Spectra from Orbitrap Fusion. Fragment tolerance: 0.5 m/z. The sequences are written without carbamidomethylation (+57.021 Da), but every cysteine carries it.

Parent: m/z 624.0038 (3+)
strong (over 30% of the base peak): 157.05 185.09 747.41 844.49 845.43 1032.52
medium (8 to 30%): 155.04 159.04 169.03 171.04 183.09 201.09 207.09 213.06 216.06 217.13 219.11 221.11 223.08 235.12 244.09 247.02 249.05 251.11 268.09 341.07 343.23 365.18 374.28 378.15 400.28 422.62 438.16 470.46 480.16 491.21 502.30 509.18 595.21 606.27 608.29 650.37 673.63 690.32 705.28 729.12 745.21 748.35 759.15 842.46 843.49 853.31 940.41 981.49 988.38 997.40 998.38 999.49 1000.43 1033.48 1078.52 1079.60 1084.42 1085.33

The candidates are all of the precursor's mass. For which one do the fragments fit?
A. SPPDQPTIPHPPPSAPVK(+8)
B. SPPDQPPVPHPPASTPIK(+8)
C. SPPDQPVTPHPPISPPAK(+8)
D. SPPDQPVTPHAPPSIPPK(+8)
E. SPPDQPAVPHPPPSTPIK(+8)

Option E: SPPDQPAVPHPPPSTPIK(+8). Ion matches (b and y): 8 for A, 7 for B, 4 for C, 5 for D and 15 for E.

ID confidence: near certain
Peak labels: y1+ +K(+8) = 155.04, y2+ +I = 268.09, y3+ +P = 365.18, y3++ = 183.09, y6+ +PST = 650.37, y7+ +P = 747.41, y7++ = 374.28, y8+ +P = 844.49, y9+ +H = 981.49, y9++ = 491.21, y10+ +P = 1078.52, y13++ +PAV = 673.63, y16++ +PDQ = 843.49, b2+ +SP = 185.09, y2-NH3+ = 251.11, a2+ = 157.05, y7+ isotope = 748.35, y8+ isotope = 845.43, y10+ isotope = 1079.60